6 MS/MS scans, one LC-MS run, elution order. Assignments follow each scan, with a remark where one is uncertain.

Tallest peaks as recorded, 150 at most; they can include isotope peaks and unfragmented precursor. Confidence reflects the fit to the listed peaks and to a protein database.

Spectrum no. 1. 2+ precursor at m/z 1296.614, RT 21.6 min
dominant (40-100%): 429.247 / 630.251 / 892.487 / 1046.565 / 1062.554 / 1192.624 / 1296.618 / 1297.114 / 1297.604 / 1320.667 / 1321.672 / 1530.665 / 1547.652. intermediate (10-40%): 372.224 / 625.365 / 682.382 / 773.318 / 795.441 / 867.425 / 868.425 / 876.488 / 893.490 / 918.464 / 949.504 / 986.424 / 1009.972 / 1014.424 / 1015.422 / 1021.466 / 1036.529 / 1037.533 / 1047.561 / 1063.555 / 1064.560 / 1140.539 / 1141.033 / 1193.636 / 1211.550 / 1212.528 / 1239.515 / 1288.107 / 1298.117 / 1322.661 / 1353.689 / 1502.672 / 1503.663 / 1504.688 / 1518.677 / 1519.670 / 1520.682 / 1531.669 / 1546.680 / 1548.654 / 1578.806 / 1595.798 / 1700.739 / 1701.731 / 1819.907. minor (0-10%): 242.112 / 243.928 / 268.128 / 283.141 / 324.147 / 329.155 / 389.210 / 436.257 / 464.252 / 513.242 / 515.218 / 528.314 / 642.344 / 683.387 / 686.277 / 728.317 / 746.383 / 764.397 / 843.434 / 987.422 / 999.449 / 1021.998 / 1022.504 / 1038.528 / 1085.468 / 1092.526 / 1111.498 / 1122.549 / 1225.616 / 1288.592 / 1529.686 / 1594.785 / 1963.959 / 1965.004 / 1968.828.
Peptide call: GDRGENGSP[Oxidation]GAPGAPGHP[Oxidation]GPP[Oxidation]GPVGPAGK (weak, 55%); GDRGENGSP[Oxidation]GAPGAP[Oxidation]GHPGPP[Oxidation]GPVGPAGK (very weak, 15%)
Peak assignments under the best match: 372.224 -> y4, 429.247 -> y5, 528.314 -> y6, 625.365 -> y7, 682.382 -> y8, 795.441 -> y9, 892.487 -> y10, 949.504 -> y11, 1062.554 -> y12, 1353.689 -> y15, 1578.806 -> y18, 1819.907 -> y21, 1963.959 -> y23, 329.155 -> b3, 515.218 -> b5, 686.277 -> b7, 773.318 -> b8, 1014.424 -> b11, 1239.515 -> b14, 1530.665 -> b17, 1700.739 -> b19, 986.424 -> a11, 1211.550 -> a14, 1502.672 -> a17, 1288.107 -> prec-NH3²⁺, 1296.618 -> prec²⁺, 242.112 -> internal P[Oxidation]GA, 268.128 -> internal P[Oxidation]GP, 283.141 -> internal GAPG, 464.252 -> internal PP[Oxidation]GPV, 683.387 -> y8 M+1, 893.490 -> y10 M+1, 987.422 -> a11 M+1, 1015.422 -> b11 M+1, 1063.555 -> y12 M+1, 1064.560 -> y12 M+2, 1288.592 -> prec-NH3²⁺ M+1, 1297.114 -> prec²⁺ M+1, 1297.604 -> prec²⁺ M+2, 1298.117 -> prec²⁺ M+3, 1503.663 -> a17 M+1, 1504.688 -> a17 M+2, 1531.669 -> b17 M+1, 1701.731 -> b19 M+1

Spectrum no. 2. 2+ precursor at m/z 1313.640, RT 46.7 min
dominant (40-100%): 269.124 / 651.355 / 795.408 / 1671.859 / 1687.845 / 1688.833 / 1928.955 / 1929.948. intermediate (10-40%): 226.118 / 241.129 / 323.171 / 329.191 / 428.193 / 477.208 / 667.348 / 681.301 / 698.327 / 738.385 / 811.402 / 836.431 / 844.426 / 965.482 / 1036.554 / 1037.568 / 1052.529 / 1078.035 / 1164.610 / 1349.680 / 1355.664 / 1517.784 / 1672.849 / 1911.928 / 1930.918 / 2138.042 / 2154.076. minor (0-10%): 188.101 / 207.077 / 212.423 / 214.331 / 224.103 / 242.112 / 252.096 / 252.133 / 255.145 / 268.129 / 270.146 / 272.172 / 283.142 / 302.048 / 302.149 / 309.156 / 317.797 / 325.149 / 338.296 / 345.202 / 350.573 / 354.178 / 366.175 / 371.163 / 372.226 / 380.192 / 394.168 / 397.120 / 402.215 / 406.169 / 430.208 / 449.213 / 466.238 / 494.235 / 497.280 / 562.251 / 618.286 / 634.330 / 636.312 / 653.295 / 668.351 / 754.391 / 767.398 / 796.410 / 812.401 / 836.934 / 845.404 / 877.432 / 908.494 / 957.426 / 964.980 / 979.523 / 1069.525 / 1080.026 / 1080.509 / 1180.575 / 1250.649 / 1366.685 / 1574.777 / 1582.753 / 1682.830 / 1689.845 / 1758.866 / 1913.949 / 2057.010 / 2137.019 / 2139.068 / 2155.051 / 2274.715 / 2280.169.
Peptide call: GFPGNPGAP[Oxidation]GSPGPAGQQGAIGSPGPAGPR (weak, 55%); GFPGNPGAPGSP[Oxidation]GPAGQQGAIGSPGPAGPR (very weak, 15%)
Peak assignments under the best match: 272.172 -> y2, 329.191 -> y3, 497.280 -> y5, 651.355 -> y7, 738.385 -> y8, 795.408 -> y9, 908.494 -> y10, 979.523 -> y11, 1036.554 -> y12, 1164.610 -> y13, 1349.680 -> y15, 1517.784 -> y17, 1574.777 -> y18, 1671.859 -> y19, 836.431 -> y19²⁺, 1758.866 -> y20, 1928.955 -> y22, 964.980 -> y22²⁺, 2057.010 -> y24, 2154.076 -> y25, 302.149 -> b3, 698.327 -> b8, 255.145 -> y2-NH3, 634.330 -> y7-NH3, 1911.928 -> y22-NH3, 2137.019 -> y25-NH3, 681.301 -> b8-NH3, 226.118 -> internal PGA, 242.112 -> internal GAP[Oxidation], 252.133 -> internal PGP, 269.124 -> internal PGN, 283.142 -> internal GPAG, 323.171 -> internal PGPA, 354.178 -> internal PAGQ, 366.175 -> internal PGNP, 371.163 -> internal GQQG, 380.192 -> internal PGPAG, 494.235 -> internal PGNPGA, 796.410 -> y9 M+1, 836.934 -> y19²⁺ M+1, 1037.568 -> y12 M+1, 1672.849 -> y19 M+1, 1929.948 -> y22 M+1, 2138.042 -> y25-NH3 M+1, 2139.068 -> y25-NH3 M+2, 2155.051 -> y25 M+1

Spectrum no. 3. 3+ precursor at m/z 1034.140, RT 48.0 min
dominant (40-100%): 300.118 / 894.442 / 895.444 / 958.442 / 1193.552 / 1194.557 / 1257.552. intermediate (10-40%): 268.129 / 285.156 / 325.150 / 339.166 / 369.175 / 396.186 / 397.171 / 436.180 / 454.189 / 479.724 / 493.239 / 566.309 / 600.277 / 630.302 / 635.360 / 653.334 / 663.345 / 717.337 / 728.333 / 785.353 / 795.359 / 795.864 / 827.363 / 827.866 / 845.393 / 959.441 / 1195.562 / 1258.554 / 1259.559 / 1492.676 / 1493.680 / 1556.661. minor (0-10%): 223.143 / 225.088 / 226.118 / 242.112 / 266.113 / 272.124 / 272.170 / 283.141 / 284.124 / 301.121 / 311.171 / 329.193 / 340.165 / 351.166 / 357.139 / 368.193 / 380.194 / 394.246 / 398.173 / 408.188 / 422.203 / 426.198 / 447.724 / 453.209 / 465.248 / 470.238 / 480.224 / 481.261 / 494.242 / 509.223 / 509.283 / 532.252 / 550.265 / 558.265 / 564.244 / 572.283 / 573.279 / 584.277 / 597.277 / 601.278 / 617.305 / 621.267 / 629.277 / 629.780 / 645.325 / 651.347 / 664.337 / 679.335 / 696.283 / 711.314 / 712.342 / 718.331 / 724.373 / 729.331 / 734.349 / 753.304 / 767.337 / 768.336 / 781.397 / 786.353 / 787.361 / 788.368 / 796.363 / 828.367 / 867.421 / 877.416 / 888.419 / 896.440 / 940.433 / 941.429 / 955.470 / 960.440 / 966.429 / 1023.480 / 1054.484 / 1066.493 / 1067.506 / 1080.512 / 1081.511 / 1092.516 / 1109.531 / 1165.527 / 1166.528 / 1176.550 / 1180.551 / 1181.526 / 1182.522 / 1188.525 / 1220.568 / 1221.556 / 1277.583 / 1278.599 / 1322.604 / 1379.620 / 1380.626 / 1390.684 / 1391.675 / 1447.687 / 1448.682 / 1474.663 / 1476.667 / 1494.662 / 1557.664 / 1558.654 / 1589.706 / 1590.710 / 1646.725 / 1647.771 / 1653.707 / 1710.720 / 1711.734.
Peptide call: GLP[Oxidation]GPPGAP[Oxidation]GPQGFQGPP[Oxidation]GEP[Oxidation]GEP[Oxidation]GASGP[Oxidation]MGPR (very weak, 30%)
Peak assignments: 272.170 -> y2, 329.193 -> y3, 573.279 -> y5, 630.302 -> y6, 717.337 -> y7, 845.393 -> y9, 958.442 -> y10, 479.724 -> y10²⁺, 1257.552 -> y13, 629.277 -> y13²⁺, 1556.661 -> y16, 1653.707 -> y17, 827.363 -> y17²⁺, 1710.720 -> y18, 663.345 -> b8, 1390.684 -> b15, 1447.687 -> b16, 940.433 -> y10-H2O, 564.244 -> y12-NH3²⁺, 226.118 -> internal PGA, 242.112 -> internal GAP[Oxidation], 268.129 -> internal P[Oxidation]GP, 283.141 -> internal GPQ, 300.118 -> internal P[Oxidation]GE, 325.150 -> internal GPP[Oxidation]G, 339.166 -> internal PGAP[Oxidation], 340.165 -> internal GPQG, 357.139 -> internal GEP[Oxidation]G, 396.186 -> internal P[Oxidation]GPQ, 397.171 -> internal PP[Oxidation]GE, 422.203 -> internal P[Oxidation]GPPG, 453.209 -> internal P[Oxidation]GPQG, 493.239 -> internal P[Oxidation]GPPGA, 558.265 -> internal PQGFQ, 600.277 -> internal P[Oxidation]GPQGF, 301.121 -> internal P[Oxidation]GE M+1, 398.173 -> internal PP[Oxidation]GE M+1, 480.224 -> y10²⁺ M+1, 494.242 -> internal P[Oxidation]GPPGA M+1, 601.278 -> internal P[Oxidation]GPQGF M+1, 664.337 -> b8 M+1, 718.331 -> y7 M+1, 827.866 -> y17²⁺ M+1, 828.367 -> y17²⁺ M+2, 959.441 -> y10 M+1, 960.440 -> y10 M+2, 1258.554 -> y13 M+1, 1259.559 -> y13 M+2, 1391.675 -> b15 M+1, 1448.682 -> b16 M+1, 1557.664 -> y16 M+1, 1558.654 -> y16 M+2, 1711.734 -> y18 M+1

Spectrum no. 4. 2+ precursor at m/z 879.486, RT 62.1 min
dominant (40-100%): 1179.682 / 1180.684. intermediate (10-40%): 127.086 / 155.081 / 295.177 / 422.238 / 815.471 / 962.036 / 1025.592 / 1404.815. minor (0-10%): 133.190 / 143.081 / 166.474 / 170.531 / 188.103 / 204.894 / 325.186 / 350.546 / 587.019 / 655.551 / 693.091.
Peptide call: AQGPPGAPGPLGIAGITGAR (weak, 60%)
Peak assignments: 815.471 -> y9, 1025.592 -> y11, 1179.682 -> y13, 1404.815 -> y16, 127.086 -> internal GP-CO, 155.081 -> internal GP, 325.186 -> internal GPLG, 422.238 -> internal PGPLG, 1180.684 -> y13 M+1

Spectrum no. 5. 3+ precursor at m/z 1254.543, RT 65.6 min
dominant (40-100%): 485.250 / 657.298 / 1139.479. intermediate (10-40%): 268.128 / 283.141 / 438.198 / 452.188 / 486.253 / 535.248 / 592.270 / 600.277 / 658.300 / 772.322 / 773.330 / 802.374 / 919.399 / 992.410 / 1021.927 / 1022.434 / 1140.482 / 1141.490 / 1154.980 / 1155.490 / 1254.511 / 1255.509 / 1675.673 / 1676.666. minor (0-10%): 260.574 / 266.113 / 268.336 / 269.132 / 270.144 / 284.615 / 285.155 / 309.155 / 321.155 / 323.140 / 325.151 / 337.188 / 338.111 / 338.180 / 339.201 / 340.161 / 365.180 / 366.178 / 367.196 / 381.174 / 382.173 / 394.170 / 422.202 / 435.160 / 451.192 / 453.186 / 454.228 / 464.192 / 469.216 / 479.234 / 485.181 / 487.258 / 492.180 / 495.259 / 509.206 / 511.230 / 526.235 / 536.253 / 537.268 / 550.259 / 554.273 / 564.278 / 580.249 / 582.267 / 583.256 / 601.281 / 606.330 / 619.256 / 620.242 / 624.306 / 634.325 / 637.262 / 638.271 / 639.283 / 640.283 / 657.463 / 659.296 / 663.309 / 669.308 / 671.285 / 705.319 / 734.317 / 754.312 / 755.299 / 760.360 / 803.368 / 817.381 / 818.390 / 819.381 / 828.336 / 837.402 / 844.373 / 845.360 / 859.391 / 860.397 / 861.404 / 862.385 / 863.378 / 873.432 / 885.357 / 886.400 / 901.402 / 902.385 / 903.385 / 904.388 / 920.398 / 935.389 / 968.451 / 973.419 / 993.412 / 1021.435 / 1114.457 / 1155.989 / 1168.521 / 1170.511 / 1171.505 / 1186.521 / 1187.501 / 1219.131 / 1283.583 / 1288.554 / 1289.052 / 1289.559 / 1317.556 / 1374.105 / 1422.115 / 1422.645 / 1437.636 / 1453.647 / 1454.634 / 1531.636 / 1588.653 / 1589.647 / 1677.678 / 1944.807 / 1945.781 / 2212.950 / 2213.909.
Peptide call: GP[Oxidation]QGH[Oxidation]QGPAGP[Oxidation]PGPP[Oxidation]GP[Oxidation]PGPP[Oxidation]GVSGGGYDFGYDGDFYR (very weak, 35%)
Peak assignments: 338.180 -> y2, 485.250 -> y3, 600.277 -> y4, 657.298 -> y5, 772.322 -> y6, 935.389 -> y7, 992.410 -> y8, 1139.479 -> y9, 1588.653 -> y14, 1675.673 -> y15, 1944.807 -> y18, 1021.435 -> y19²⁺, 1154.980 -> y22²⁺, 1288.554 -> y25²⁺, 1422.115 -> y28²⁺, 509.206 -> b5, 637.262 -> b6, 862.385 -> b9, 919.399 -> b10, 1186.521 -> b13, 1283.583 -> b14, 1453.647 -> b16, 321.155 -> y2-NH3, 582.267 -> y4-H2O, 583.256 -> y4-NH3, 639.283 -> y5-H2O, 754.312 -> y6-H2O, 755.299 -> y6-NH3, 492.180 -> b5-NH3, 619.256 -> b6-H2O, 620.242 -> b6-NH3, 844.373 -> b9-H2O, 845.360 -> b9-NH3, 901.402 -> b10-H2O, 902.385 -> b10-NH3, 451.192 -> b10-H2O²⁺, 1168.521 -> b13-H2O, 268.128 -> internal GP[Oxidation]P, 270.144 -> internal P[Oxidation]GV, 283.141 -> internal QGP, 325.151 -> internal GP[Oxidation]PG, 365.180 -> internal P[Oxidation]PGP, 367.196 -> internal PP[Oxidation]GV, 381.174 -> internal PP[Oxidation]GP[Oxidation], 422.202 -> internal PGPP[Oxidation]G, 438.198 -> internal P[Oxidation]GP[Oxidation]PG, 452.188 -> internal P[Oxidation]QGH[Oxidation], 454.228 -> internal PP[Oxidation]GVS, 535.248 -> internal P[Oxidation]PGPP[Oxidation]G, 580.249 -> internal P[Oxidation]QGH[Oxidation]Q, 269.132 -> internal GP[Oxidation]P M+1, 453.186 -> internal P[Oxidation]QGH[Oxidation] M+1, 486.253 -> y3 M+1, 487.258 -> y3 M+2, 536.253 -> internal P[Oxidation]PGPP[Oxidation]G M+1, 601.281 -> y4 M+1, 658.300 -> y5 M+1, 659.296 -> y5 M+2, 773.330 -> y6 M+1, 863.378 -> b9 M+1, 920.398 -> b10 M+1, 993.412 -> y8 M+1, 1021.927 -> y19²⁺ M+1, 1022.434 -> y19²⁺ M+2, 1140.482 -> y9 M+1, 1141.490 -> y9 M+2, 1155.490 -> y22²⁺ M+1, 1155.989 -> y22²⁺ M+2, 1289.052 -> y25²⁺ M+1, 1289.559 -> y25²⁺ M+2, 1454.634 -> b16 M+1, 1589.647 -> y14 M+1, 1676.666 -> y15 M+1, 1677.678 -> y15 M+2, 1945.781 -> y18 M+1

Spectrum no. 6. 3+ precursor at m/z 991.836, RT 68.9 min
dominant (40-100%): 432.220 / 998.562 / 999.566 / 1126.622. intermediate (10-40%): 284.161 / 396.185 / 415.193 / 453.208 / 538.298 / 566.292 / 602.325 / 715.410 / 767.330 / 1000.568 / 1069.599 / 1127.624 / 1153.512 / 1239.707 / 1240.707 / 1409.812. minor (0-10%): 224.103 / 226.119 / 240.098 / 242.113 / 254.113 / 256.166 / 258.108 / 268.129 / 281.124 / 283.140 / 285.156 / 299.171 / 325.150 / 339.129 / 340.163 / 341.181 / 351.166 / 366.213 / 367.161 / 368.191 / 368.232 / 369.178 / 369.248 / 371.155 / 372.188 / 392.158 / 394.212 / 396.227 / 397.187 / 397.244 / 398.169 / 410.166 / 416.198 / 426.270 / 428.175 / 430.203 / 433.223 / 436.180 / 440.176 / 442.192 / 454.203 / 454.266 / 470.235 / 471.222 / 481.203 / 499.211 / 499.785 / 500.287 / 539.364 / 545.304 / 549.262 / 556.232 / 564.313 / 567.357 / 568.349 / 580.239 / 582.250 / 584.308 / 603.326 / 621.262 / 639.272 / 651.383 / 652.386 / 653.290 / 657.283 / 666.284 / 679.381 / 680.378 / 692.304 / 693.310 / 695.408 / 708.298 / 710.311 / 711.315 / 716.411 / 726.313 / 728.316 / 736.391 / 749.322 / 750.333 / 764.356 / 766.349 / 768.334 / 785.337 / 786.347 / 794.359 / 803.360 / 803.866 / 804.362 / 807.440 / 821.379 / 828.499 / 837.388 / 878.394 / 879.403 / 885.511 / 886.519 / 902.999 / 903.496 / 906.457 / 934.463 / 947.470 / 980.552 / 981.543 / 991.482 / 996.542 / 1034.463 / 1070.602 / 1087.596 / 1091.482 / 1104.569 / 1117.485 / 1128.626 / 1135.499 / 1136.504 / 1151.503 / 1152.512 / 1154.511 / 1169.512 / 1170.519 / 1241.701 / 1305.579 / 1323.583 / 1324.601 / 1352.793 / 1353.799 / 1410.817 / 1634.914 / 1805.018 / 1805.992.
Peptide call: GPSGEAGTAGP[Oxidation]P[Oxidation]GTP[Oxidation]GPQGLLGAP[Oxidation]GILGLP[Oxidation]GSR (weak, 40%); GPSGEAGTAGPP[Oxidation]GTP[Oxidation]GP[Oxidation]QGLLGAP[Oxidation]GILGLP[Oxidation]GSR (very weak, 25%); GPSGEAGTAGP[Oxidation]P[Oxidation]GTPGP[Oxidation]QGLLGAP[Oxidation]GILGLP[Oxidation]GSR (very weak, 5%)
Peak assignments under the best match: 432.220 -> y4, 545.304 -> y5, 602.325 -> y6, 715.410 -> y7, 828.499 -> y8, 885.511 -> y9, 998.562 -> y10, 499.785 -> y10²⁺, 1069.599 -> y11, 1126.622 -> y12, 1239.707 -> y13, 1352.793 -> y14, 1409.812 -> y15, 1634.914 -> y17, 902.999 -> y19²⁺, 242.113 -> b3, 428.175 -> b5, 499.211 -> b6, 556.232 -> b7, 657.283 -> b8, 728.316 -> b9, 785.337 -> b10, 1169.512 -> b14, 415.193 -> y4-NH3, 980.552 -> y10-H2O, 981.543 -> y10-NH3, 224.103 -> b3-H2O, 281.124 -> b4-H2O, 410.166 -> b5-H2O, 481.203 -> b6-H2O, 639.272 -> b8-H2O, 710.311 -> b9-H2O, 767.330 -> b10-H2O, 1151.503 -> b14-H2O, 471.222 -> a6, 226.119 -> internal PQ, 240.098 -> internal GEA-H2O, 258.108 -> internal GEA, 268.129 -> internal P[Oxidation]GP, 283.140 -> internal GPQ, 284.161 -> internal P[Oxidation]GI, 299.171 -> internal QGL, 340.163 -> internal GPQG, 341.181 -> internal GLP[Oxidation]G, 369.178 -> internal TP[Oxidation]GP, 371.155 -> internal PSGE, 396.185 -> internal P[Oxidation]GPQ, 396.227 -> internal PQGL, 397.244 -> internal P[Oxidation]GIL, 442.192 -> internal PSGEA, 453.208 -> internal P[Oxidation]GPQG, 454.266 -> internal P[Oxidation]GILG, 566.292 -> internal P[Oxidation]GPQGL, 567.357 -> internal P[Oxidation]GILGL, 397.187 -> internal P[Oxidation]GPQ M+1, 416.198 -> y4-NH3 M+1, 433.223 -> y4 M+1, 454.203 -> internal P[Oxidation]GPQG M+1, 500.287 -> y10²⁺ M+1, 603.326 -> y6 M+1, 711.315 -> b9-H2O M+1, 716.411 -> y7 M+1, 768.334 -> b10-H2O M+1, 786.347 -> b10 M+1, 886.519 -> y9 M+1, 903.496 -> y19²⁺ M+1, 999.566 -> y10 M+1, 1000.568 -> y10 M+2, 1070.602 -> y11 M+1, 1127.624 -> y12 M+1, 1128.626 -> y12 M+2, 1152.512 -> b14-H2O M+1, 1170.519 -> b14 M+1, 1240.707 -> y13 M+1, 1241.701 -> y13 M+2, 1353.799 -> y14 M+1, 1410.817 -> y15 M+1

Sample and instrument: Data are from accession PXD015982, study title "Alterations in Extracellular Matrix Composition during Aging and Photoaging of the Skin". organism=Homo sapiens. Recorded for this sample: material: skin, inner arm (sun-protected); extract: insoluble ECM fraction (CNBr digest). The sample was digested using trypsin. Setup: LTQ Orbitrap Velos, HCD.